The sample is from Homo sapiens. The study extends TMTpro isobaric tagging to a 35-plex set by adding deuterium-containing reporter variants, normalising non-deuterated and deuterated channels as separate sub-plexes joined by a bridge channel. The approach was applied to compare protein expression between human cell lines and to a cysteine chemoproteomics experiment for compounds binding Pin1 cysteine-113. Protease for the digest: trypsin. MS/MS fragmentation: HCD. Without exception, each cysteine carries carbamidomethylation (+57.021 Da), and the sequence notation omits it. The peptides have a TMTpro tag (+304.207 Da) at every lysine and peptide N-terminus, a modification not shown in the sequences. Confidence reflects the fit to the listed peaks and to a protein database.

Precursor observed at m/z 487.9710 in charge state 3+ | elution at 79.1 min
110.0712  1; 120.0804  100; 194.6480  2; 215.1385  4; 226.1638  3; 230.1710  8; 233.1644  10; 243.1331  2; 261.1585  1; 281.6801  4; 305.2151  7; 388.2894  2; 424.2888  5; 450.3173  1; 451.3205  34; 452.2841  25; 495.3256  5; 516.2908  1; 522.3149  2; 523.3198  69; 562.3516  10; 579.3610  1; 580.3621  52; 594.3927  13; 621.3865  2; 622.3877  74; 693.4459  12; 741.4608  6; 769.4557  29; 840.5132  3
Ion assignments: 120.0804 Imm-F, 622.3877 b3, 523.3198 b2, 580.3621 y2, 451.3205 y1, 769.4557 b4, 452.2841 b1, 594.3927 a3, 693.4459 y3, 562.3516 y2-H2O, 233.1644 FI-CO internal, 305.2151 tag ion, 741.4608 a4, 495.3256 a2, 424.2888 a1, 281.6801 y2-H2O++, 215.1385 IE-CO internal, 840.5132 y4, 226.1638 y1++, 243.1331 IE internal, 261.1585 FI internal
Match: FAVFIEK (99%)
Mods: only the fixed ones
Calculated mass: 1460.8888 Da
Backbone bonds with an ion: 6 of 6
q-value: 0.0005
From protein: Alpha-internexin (INA, Q16352)
Measured neutral mass: 1460.891 Da
Order not shown by the fragments: none